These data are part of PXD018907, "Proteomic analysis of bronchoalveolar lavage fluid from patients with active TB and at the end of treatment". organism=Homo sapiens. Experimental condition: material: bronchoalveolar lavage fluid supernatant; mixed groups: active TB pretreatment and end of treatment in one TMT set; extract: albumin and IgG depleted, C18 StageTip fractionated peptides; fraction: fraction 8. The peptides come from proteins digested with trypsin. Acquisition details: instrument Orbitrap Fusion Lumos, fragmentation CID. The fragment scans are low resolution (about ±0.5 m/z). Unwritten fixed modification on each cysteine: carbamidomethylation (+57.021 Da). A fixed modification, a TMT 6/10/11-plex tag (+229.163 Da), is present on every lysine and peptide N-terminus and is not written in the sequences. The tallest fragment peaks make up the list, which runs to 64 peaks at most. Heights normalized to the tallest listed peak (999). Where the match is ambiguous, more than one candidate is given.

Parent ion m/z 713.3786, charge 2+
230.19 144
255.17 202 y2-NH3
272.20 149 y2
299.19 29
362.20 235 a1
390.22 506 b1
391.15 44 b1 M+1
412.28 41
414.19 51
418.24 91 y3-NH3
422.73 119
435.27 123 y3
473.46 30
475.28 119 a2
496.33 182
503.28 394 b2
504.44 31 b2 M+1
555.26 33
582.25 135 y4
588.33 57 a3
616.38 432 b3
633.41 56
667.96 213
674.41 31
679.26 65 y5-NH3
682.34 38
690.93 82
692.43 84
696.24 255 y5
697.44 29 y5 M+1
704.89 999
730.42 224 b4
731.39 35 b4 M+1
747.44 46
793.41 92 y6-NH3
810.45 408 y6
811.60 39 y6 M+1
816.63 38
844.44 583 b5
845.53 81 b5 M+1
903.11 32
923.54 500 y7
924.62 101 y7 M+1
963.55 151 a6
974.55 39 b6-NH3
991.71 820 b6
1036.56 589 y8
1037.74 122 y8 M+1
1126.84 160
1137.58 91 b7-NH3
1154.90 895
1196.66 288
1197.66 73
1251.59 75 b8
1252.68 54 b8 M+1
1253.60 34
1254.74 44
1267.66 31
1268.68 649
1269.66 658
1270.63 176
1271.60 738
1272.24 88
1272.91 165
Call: CLLNNFYPR (prob. 99%)
Formula: C62[13C]4H101N16[15N]O16S | Bonds covered: 8 of 8 | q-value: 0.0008 | Precursor neutral mass: 1424.743 Da | Peptide ends: one end was not made by the enzyme | Order not fixed by the main ion series: none